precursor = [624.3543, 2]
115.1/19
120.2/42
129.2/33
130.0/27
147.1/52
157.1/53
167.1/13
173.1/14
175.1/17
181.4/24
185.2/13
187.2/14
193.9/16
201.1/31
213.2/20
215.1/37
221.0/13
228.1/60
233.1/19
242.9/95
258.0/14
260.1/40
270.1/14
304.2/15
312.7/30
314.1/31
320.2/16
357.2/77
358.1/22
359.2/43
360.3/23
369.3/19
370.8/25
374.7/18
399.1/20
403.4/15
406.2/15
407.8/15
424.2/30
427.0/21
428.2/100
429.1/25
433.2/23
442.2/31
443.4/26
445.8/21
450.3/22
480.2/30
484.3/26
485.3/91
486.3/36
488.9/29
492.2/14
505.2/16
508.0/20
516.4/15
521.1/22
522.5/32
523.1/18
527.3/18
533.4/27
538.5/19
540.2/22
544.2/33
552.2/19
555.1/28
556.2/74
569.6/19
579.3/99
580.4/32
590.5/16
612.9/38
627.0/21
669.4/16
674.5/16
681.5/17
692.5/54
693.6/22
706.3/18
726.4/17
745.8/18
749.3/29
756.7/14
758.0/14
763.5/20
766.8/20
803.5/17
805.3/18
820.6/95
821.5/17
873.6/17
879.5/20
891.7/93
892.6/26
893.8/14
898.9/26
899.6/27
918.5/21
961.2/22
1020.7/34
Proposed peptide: [Carbamyl]-ALEAGALGYVLK, probability 90%
Modified residues: carbamylation on the N-terminus | Formula: C57H94N14O17 | Calculated monoisotopic mass: 1246.6921 Da | Mass error: +1.5 ppm | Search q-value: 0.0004 | Observed mass: 1246.694 Da
Fragment annotation:
mz,ion
428.2,b4
579.3,y5
820.6,y8
891.7,y9
485.3,b5
357.2,b3
556.2,b6
228.1,b2
692.5,y6
147.1,y1
359.2,y3
260.1,y2
486.3,b5+i
1020.7,y10
129.2,y1-H2O
522.5,y4
580.4,y5+i
892.6,y9+i
429.1,b4+i
693.6,y6+i
358.1,b3+i
763.5,y7
115.1,b1
803.5,y8-NH3
821.5,y8+i
726.4,b8
669.4,b7

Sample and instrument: The sample under study is from Methylorubrum extorquens PA1. The sample: strain: PA1; material: bacterial cells. Proteolytic enzyme: trypsin. The instrument was Orbitrap Fusion, and the fragmentation method was HCD. The fragment scans are low resolution (about ±0.5 m/z).